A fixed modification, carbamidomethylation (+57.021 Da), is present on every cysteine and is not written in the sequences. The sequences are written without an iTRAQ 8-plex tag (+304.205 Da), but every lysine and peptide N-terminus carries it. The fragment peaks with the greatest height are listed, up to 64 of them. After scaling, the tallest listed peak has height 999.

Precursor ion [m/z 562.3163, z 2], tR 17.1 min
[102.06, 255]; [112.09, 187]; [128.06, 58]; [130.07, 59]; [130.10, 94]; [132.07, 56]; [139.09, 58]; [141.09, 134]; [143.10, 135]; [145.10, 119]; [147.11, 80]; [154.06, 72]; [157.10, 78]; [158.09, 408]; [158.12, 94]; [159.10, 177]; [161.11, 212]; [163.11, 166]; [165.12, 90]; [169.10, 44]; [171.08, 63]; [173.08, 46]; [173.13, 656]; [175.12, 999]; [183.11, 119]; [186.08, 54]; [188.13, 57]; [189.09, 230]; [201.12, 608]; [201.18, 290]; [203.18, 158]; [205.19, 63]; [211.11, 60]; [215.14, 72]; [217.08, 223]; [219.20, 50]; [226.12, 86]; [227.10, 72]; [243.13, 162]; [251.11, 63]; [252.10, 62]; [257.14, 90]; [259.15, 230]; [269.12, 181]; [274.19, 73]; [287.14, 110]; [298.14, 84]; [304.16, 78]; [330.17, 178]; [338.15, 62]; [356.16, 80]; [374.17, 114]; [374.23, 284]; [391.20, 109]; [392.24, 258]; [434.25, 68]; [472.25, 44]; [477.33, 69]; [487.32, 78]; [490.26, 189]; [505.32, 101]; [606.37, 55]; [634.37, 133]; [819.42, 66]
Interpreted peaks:
| m/z | ion |
|---|---|
| 175.12 | y1 |
| 158.09 | y1-NH3 |
| 392.24 | b1 |
| 102.06 | imm. E |
| 490.26 | y4 |
| 112.09 | imm. R-NH3 |
| 634.37 | b3 |
| 374.17 | y3-NH3 |
| 287.14 | y2-NH3 |
| 391.20 | y3 |
| 505.32 | b2 |
| 487.32 | b2-H2O |
| 304.16 | y2 |
| 477.33 | a2 |
| 606.37 | a3 |
| 472.25 | y4-H2O |
First choice: SLEVSER
Certainty: confident
Formula: C40[13C]7H82N13[15N]O17
Explained intensity: 34%
Cleavages seen: 6 of 6
From protein: cAMP-dependent protein kinase type II-beta regulatory subunit (Prkar2b, P12369)
Residues: 277-283
Measured neutral mass: 1122.618 Da
Residues whose order the peaks leave open: none

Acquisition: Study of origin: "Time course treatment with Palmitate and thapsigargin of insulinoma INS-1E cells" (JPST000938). The sample derives from Rattus rattus. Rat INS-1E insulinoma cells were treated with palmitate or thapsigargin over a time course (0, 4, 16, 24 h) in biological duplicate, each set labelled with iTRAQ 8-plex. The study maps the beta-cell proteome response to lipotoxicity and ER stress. Digestion enzyme: trypsin. Recorded with HCD fragmentation (instrument: LTQ Orbitrap Velos).